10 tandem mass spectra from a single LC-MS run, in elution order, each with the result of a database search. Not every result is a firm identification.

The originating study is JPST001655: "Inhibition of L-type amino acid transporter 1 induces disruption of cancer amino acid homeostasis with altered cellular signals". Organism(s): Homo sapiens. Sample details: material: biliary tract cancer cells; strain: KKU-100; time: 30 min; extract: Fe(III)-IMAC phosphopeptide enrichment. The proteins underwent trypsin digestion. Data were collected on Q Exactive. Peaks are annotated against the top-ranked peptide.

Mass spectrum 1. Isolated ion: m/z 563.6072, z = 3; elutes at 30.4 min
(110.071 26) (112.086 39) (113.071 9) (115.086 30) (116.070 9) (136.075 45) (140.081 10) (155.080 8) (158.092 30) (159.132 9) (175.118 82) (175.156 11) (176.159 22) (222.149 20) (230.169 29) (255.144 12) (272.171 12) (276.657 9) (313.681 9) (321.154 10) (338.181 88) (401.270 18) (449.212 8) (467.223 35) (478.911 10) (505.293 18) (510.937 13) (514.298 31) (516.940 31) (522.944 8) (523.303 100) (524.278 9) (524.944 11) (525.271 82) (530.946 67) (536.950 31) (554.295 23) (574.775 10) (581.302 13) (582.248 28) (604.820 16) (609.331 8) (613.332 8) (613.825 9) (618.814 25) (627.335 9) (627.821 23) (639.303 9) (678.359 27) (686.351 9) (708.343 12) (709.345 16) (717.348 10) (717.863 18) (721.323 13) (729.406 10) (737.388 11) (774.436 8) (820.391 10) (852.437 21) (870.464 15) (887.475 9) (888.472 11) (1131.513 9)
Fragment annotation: {"y1": 175.118, "y2": 338.181, "y3": 467.223, "y4": 582.248, "b2++": 222.149, "y1-NH3": 158.092, "y2-NH3": 321.154, "y3-H2O": 449.212, "y5-NH3": 721.323, "y6-NH3": 820.391, "y10-H3PO4++": 574.775, "b5-H3PO4++": 313.681, "b8-H3PO4++": 505.293, "p-H3PO4+++": 530.946, "imm R-NH3": 112.086, "imm Y": 136.075, "tag ion": 230.169}
Sequence: (tmt)-GRS(ph)GGQVRDEYR
Probability correct: 98%
PTMs: a TMT 6/10/11-plex tag on the N-terminus and phosphorylation on S3
Elemental formula: C63[13C]4H111N23[15N]O25P
Precursor mass error: +0.2 ppm
Share of listed intensity explained: 39%
Species: Homo sapiens
Measured neutral mass: 1687.800 Da

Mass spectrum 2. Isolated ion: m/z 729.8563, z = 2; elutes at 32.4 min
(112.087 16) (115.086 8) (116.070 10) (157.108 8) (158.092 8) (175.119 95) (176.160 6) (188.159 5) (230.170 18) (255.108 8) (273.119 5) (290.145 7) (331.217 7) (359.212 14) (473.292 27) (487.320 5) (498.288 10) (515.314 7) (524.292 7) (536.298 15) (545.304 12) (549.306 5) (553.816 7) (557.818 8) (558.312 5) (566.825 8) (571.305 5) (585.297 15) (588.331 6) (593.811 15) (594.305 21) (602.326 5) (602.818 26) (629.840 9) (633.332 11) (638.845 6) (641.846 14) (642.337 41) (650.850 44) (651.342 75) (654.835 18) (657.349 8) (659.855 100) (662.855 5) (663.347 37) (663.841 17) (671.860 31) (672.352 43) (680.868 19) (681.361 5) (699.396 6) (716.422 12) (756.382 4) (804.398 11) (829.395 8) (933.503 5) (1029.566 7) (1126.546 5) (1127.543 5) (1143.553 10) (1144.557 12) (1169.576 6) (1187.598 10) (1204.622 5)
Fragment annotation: {"y1": 175.119, "y2": 290.145, "b1": 359.212, "b2": 515.314, "b4": 699.396, "b7": 1169.576, "y1-H2O": 157.108, "y1-NH3": 158.092, "y2-NH3": 273.119, "b2-NH3": 498.288, "b7-H3PO4++": 536.298, "b8-H3PO4++": 593.811, "a1": 331.217, "a2": 487.320, "p-H3PO4++": 680.868, "imm R-NH3": 112.087, "tag ion": 230.170}
Sequence: (tmt)-ERPSS(ph)FRDR
Probability correct: 90%
Close rivals: (tmt)-ERPS(ph)SFRDR (confidence 10%)
PTMs: a TMT 6/10/11-plex tag on the N-terminus and phosphorylation on S5
Elemental formula: C55[13C]4H97N19[15N]O21P
Precursor mass error: +0.1 ppm
Share of listed intensity explained: 26%
Species: Homo sapiens
Measured neutral mass: 1457.698 Da

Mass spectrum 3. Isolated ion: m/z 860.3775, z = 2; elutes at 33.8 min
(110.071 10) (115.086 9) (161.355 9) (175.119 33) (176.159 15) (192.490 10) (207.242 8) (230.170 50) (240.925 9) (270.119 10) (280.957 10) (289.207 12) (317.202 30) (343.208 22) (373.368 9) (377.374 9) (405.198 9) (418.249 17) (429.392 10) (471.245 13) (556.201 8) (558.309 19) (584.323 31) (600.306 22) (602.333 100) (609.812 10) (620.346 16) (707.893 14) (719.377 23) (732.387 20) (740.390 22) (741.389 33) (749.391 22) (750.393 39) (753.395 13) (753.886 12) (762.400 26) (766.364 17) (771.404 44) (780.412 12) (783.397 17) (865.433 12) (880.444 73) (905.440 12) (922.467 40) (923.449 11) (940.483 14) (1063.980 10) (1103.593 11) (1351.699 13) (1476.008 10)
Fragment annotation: {"y1": 175.119, "y3": 343.208, "b1": 317.202, "b2": 418.249, "y8-H3PO4": 922.467, "b4-H3PO4": 602.333, "a1": 289.207, "tag ion": 230.170}
Sequence: (tmt)-STTT(ph)PPRC(cam)S(ph)PAR
Probability correct: 80%
Close rivals: (tmt)-STT(ph)T(ph)PPRC(cam)SPAR (confidence 5%); another sequence or form (confidence 15%)
Species: Homo sapiens
Measured neutral mass: 1718.740 Da

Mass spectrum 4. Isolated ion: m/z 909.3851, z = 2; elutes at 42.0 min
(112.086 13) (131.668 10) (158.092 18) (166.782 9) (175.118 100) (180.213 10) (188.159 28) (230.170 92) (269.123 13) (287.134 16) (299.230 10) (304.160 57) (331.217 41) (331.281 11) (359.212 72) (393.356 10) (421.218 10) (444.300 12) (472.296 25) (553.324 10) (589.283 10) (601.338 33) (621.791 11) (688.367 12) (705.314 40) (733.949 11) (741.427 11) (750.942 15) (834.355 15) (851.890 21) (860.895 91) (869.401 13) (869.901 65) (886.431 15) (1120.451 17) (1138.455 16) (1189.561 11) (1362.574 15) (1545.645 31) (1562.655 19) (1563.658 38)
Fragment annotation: {"y1": 175.118, "y2": 304.160, "y7": 705.314, "y8": 834.355, "b1": 359.212, "b2": 472.296, "b3": 601.338, "b4": 688.367, "y1-NH3": 158.092, "y2-NH3": 287.134, "b6-H3PO4": 886.431, "a1": 331.217, "a2": 444.300, "imm R-NH3": 112.086, "tag ion": 230.170}
Sequence: (tmt)-ELESS(ph)EEGGSAEER
Probability correct: 95%
Close rivals: (tmt)-ELES(ph)SEEGGSAEER (confidence 5%)
PTMs: a TMT 6/10/11-plex tag on the N-terminus and phosphorylation on S5
Elemental formula: C66[13C]4H114N18[15N]O35P
Precursor mass error: -0.6 ppm
Share of listed intensity explained: 52%
Species: Homo sapiens
Measured neutral mass: 1816.756 Da

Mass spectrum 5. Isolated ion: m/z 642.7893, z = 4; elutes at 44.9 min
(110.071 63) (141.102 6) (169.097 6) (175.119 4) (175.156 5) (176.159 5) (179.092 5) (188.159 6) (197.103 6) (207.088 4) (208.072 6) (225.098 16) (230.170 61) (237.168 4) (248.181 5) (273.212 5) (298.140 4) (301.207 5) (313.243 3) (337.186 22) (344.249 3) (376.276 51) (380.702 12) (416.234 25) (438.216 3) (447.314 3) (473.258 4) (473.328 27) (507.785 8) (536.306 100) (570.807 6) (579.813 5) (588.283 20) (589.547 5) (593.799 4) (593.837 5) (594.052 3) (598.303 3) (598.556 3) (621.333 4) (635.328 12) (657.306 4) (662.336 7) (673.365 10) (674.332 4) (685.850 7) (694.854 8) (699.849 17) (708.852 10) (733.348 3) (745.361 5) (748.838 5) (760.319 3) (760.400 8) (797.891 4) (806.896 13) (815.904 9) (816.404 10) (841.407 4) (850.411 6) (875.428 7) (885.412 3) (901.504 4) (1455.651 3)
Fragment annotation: {"y1": 376.276, "y2": 536.306, "y3": 673.365, "y3++": 337.186, "y4": 760.400, "y4++": 380.702, "y5": 875.428, "y5++": 438.216, "b1": 301.207, "b2": 416.234, "b3": 473.258, "b4": 588.283, "b5-H3PO4": 657.306, "b6-H3PO4++": 507.785, "b10-H3PO4++": 748.838, "a1": 273.212, "int SH-CO": 197.103, "int SH-H2O": 207.088, "int SH": 225.098, "imm H": 110.071, "tag ion": 230.170}
Sequence: (tmt)-ADGDS(ph)K(tmt)GS(ph)EEVDSHC(cam)K(tmt)
Probability correct: 99%
PTMs: a TMT 6/10/11-plex tag on the N-terminus, phosphorylation on S5, a TMT 6/10/11-plex tag on K6, phosphorylation on S8, carbamidomethylation on C15 and a TMT 6/10/11-plex tag on K16
Elemental formula: C90[13C]12H167N24[15N]3O43P2S
Precursor mass error: +2.3 ppm
Share of listed intensity explained: 63%
Species: Homo sapiens
Measured neutral mass: 2567.128 Da

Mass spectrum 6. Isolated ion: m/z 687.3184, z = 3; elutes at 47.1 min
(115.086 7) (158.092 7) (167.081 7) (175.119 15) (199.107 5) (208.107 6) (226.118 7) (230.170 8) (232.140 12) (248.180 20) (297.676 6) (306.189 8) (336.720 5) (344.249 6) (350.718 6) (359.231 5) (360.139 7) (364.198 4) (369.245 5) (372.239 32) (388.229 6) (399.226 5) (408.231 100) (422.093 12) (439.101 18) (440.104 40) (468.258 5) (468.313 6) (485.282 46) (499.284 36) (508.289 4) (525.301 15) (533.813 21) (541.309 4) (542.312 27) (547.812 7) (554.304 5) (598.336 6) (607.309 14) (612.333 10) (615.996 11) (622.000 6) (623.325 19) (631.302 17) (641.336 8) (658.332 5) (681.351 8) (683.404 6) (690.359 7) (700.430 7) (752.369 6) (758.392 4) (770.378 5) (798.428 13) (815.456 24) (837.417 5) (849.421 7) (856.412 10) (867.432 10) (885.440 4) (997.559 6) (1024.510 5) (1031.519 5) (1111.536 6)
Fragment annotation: {"y1": 175.119, "y2": 232.140, "y4": 388.229, "y5": 485.282, "b4": 700.430, "b4++": 350.718, "b5": 815.456, "b5++": 408.231, "y1-NH3": 158.092, "y5-NH3": 468.258, "y6-H3PO4": 554.304, "y7-H3PO4": 641.336, "y8-H3PO4": 770.378, "y9-H3PO4": 867.432, "b2-NH3": 468.313, "b4-NH3": 683.404, "b5-NH3": 798.428, "b5-H2O++": 399.226, "b7-H3PO4": 997.559, "b7-H3PO4++": 499.284, "b8-H3PO4++": 547.812, "b9-H3PO4++": 612.333, "tag ion": 230.170}
Sequence: (tmt)-RVTNDIS(ph)PESS(ph)PGVGR
Probability correct: 95%
PTMs: a TMT 6/10/11-plex tag on the N-terminus, phosphorylation on S7 and phosphorylation on S11
Elemental formula: C76[13C]4H137N24[15N]O34P2
Precursor mass error: -0.3 ppm
Share of listed intensity explained: 46%
Species: Homo sapiens
Measured neutral mass: 2058.933 Da

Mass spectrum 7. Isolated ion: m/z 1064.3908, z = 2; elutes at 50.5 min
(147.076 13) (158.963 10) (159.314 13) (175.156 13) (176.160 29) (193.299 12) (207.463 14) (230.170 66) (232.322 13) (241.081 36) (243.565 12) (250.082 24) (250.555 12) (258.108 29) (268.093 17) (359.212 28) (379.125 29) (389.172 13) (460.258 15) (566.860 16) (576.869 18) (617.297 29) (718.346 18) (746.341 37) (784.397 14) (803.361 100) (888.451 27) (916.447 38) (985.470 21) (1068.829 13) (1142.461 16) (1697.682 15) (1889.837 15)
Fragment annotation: {"y1": 147.076, "b1": 359.212, "b3": 617.297, "b4": 746.341, "b5": 803.361, "b6": 916.447, "y2-H2O": 258.108, "b7-H3PO4": 985.470, "a2": 460.258, "a4": 718.346, "a6": 888.451, "tag ion": 230.170}
Sequence: (tmt)-EEEEGIS(ph)QES(ph)SEEEQ
Probability correct: 35%
Close rivals: (tmt)-EEEEGIS(ph)QESS(ph)EEEQ (confidence 35%); (tmt)-EEEEGISQES(ph)S(ph)EEEQ (confidence 25%)
Species: Homo sapiens
Measured neutral mass: 2126.767 Da

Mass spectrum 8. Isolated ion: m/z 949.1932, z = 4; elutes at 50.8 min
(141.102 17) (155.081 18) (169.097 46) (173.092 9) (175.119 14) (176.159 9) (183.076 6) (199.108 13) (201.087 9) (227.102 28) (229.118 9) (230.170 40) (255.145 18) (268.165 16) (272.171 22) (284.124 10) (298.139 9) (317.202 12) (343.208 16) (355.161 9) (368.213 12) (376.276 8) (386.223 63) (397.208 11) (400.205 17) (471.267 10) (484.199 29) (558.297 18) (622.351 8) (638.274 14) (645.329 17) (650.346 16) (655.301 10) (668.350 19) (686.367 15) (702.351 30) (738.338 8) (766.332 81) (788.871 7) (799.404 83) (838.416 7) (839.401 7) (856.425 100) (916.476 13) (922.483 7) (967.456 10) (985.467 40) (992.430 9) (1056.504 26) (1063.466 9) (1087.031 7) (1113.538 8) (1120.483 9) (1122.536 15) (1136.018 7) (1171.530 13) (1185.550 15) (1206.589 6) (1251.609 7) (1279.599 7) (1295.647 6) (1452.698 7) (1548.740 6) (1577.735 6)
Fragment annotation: {"y1": 175.119, "y2": 272.171, "y3": 343.208, "y4": 471.267, "y5": 558.297, "y6": 645.329, "y7": 702.351, "y8": 799.404, "y8++": 400.205, "y9": 856.425, "y10": 985.467, "y11": 1056.504, "y12": 1185.550, "y15": 1452.698, "b1": 317.202, "b2": 484.199, "b4": 638.274, "b5": 766.332, "b7": 992.430, "b8": 1063.466, "b9": 1120.483, "b20++": 1136.018, "b21++": 1171.530, "y2-NH3": 255.145, "y9-H2O": 838.416, "y9-NH3": 839.401, "y10-H2O": 967.456, "b2-H3PO4": 386.223, "b5-H3PO4": 668.350, "b20-H3PO4++": 1087.031, "b21-H3PO4++": 1122.536, "b23-H3PO4++": 1206.589, "a5": 738.338, "int AP-CO": 141.102, "int PG": 155.081, "int AP": 169.097, "int EA-CO": 173.092, "int EA-H2O": 183.076, "int PE-CO": 199.108, "int EA": 201.087, "int PE": 227.102, "int VE": 229.118, "int PAV": 268.165, "int GPE": 284.124, "int PEA": 298.139, "int QPE": 355.161, "int PAVE": 397.208, "tag ion": 230.170}
Sequence: (tmt)-SS(ph)PGQPEAGPEGAQERPSQAAPAVEAEGPGSSQAPR
Probability correct: 98%
PTMs: a TMT 6/10/11-plex tag on the N-terminus and phosphorylation on S2
Elemental formula: C151[13C]4H247N47[15N]O61P
Precursor mass error: -2.8 ppm
Share of listed intensity explained: 87%
Species: Homo sapiens
Measured neutral mass: 3792.744 Da

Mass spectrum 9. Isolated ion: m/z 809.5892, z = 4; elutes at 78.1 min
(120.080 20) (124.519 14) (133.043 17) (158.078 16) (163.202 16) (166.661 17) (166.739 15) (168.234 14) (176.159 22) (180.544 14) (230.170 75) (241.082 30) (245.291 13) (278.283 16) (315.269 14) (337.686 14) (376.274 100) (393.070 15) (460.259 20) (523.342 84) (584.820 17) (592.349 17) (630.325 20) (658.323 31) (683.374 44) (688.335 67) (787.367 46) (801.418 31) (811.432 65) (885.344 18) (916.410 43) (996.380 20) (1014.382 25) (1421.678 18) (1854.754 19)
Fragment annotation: {"y1": 376.274, "y2": 523.342, "y3": 683.374, "y5": 811.432, "b2": 460.259, "b5": 885.344, "b6": 1014.382, "b4-H3PO4": 658.323, "b5-H3PO4": 787.367, "b6-H3PO4": 916.410, "b6-H2O": 996.380, "imm F": 120.080, "imm C(cam)": 133.043, "tag ion": 230.170}
Sequence: (tmt)-TES(ph)EEEEENAS(ph)LDEQDSLGAC(cam)FK(tmt)
Probability correct: 50%
Close rivals: (tmt)-TES(ph)EEEEENASLDEQDS(ph)LGAC(cam)FK(tmt) (confidence 40%)
Species: Homo sapiens
Measured neutral mass: 3234.328 Da

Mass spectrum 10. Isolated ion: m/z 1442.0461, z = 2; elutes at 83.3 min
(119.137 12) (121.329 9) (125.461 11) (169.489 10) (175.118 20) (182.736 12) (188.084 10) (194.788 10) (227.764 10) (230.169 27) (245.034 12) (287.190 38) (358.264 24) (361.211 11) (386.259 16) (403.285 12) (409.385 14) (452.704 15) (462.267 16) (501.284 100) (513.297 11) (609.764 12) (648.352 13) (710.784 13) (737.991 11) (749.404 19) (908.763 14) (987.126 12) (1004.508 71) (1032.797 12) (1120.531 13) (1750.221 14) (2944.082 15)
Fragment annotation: {"y1": 175.118, "y4": 462.267, "b1": 287.190, "b2": 386.259, "b3": 501.284, "b4": 648.352, "a2": 358.264, "tag ion": 230.169}
Sequence: (tmt)-GVDFES(ph)SEDDDDDPFM(ox)NT(ph)SSLR
Probability correct: 40%
Close rivals: (tmt)-GVDFESS(ph)EDDDDDPFM(ox)NT(ph)SSLR (confidence 20%); (tmt)-GVDFES(ph)S(ph)EDDDDDPFM(ox)NTSSLR (confidence 15%); another sequence or form (confidence 25%)
Measured neutral mass: 2882.078 Da